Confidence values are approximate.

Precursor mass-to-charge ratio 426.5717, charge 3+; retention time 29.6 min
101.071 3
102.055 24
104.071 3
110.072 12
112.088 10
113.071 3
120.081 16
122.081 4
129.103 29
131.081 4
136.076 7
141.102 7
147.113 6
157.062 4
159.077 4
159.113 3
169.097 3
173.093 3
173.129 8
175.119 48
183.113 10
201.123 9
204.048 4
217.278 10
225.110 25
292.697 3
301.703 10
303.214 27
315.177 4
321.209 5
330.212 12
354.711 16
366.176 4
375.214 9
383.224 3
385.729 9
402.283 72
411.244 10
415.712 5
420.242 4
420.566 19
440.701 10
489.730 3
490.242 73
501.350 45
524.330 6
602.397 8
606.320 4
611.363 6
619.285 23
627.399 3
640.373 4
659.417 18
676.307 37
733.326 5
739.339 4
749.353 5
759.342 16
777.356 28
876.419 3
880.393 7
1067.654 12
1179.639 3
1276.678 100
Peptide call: RFADEGTVVKR [very high, 99%]
Theoretical neutral mass: 1276.6888 Da
Bond coverage: 8 of 10
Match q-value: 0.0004
From protein: Putative E3 ubiquitin-protein ligase UBR7 (UBR7, Q8N806)
Position in protein: 389-399
Organism: Homo sapiens
Order taken from the database: R1-A3
Annotated peaks:
175.119  y1
303.214  y2
402.283  y3
501.350  y4
602.397  y5
301.703  y5++
659.417  y6
330.212  y6++
375.214  b3
490.242  b4
619.285  b5
676.307  b6
777.356  b7
876.419  b8
292.697  y5-H2O++
321.209  y6-H2O++
385.729  y7-H2O++
759.342  b7-H2O
749.353  a7
420.566  prec-H2O+++
131.081  internal GT-CO
159.077  internal GT
173.129  internal TV-CO
183.113  internal TV-H2O
201.123  internal TV
102.055  imm. E
112.088  imm. R-NH3
120.081  imm. F

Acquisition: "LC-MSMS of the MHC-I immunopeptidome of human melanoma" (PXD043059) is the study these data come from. Material from Homo sapiens was analysed. Experimental condition: extract: MHC class I immunoprecipitated peptides. Digestion: none; peptides measured without protease treatment. The instrument used was orbitrap.